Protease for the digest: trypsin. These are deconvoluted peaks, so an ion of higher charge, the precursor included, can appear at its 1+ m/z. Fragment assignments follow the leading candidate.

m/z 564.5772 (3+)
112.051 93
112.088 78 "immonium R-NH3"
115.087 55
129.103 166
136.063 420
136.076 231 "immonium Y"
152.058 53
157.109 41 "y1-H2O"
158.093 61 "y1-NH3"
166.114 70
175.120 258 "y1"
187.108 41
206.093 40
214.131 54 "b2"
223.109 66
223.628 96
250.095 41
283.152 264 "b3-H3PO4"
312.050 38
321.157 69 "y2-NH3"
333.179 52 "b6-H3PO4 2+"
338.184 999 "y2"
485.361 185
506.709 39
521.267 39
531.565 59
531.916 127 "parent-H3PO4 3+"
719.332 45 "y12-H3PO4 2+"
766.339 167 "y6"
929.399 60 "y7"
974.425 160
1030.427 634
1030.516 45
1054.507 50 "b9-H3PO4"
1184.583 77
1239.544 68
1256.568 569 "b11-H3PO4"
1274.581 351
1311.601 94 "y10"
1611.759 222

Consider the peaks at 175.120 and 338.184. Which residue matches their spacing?
The gap is 163.064, which matches tyrosine (Y), residue mass 163.063.

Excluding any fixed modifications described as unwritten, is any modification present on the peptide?
Yes (phosphorylation on S3).

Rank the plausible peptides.
RGS(ph)PERYPESDYR
Assignment confidence: 99%

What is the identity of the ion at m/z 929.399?
Identity of m/z 929.399: y7 - the last 7 residues (YPESDYR), charge 1+.

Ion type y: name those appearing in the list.
y1, y2, y6, y7 and y10.

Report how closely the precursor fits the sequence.
The calculated value is m/z 564.5773, and the resulting error is -0.2 ppm.

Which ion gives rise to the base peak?
m/z 338.184 is assigned as y2, that is, the last 2 residues (YR), charge 1+.